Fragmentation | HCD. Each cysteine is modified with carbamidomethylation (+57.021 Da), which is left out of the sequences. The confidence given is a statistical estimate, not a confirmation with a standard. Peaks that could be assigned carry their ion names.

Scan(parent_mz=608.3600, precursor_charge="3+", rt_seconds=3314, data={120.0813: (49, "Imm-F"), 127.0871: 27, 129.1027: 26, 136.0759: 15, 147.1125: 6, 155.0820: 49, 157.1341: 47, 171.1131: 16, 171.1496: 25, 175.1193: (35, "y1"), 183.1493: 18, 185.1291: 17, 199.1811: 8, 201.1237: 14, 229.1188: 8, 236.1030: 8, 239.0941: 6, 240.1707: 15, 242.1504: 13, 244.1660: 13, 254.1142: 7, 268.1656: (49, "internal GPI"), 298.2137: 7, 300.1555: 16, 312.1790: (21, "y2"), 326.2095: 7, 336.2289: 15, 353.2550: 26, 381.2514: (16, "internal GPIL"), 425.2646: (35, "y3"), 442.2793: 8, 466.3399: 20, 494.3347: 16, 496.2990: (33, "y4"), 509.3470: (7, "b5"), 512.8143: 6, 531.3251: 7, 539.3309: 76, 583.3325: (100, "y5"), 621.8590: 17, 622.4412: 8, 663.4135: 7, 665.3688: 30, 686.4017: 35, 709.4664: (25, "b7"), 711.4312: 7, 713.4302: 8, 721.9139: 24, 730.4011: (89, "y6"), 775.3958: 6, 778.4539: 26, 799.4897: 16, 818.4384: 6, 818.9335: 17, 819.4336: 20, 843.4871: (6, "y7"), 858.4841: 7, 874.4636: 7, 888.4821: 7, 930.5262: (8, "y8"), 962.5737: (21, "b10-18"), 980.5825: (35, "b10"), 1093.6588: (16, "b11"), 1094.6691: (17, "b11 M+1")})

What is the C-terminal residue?
Arginine, R.

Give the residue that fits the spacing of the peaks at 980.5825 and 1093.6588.
The gap equals 113.0763 and corresponds to leucine or isoleucine (L/I), which has a residue mass of 113.0841.

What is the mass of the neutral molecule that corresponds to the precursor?
Using (m/z − 1.00728) × 3, the mass is 1822.058 Da.

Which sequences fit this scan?
KGPILLSPSSLFSALHR
Estimated confidence: 90%

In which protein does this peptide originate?
Phosphatidate phosphatase LPIN3 (LPIN3, Q9BQK8), residues 715 to 731.

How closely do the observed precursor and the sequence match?
The error is +6.4 ppm, given a calculated m/z of 608.3561.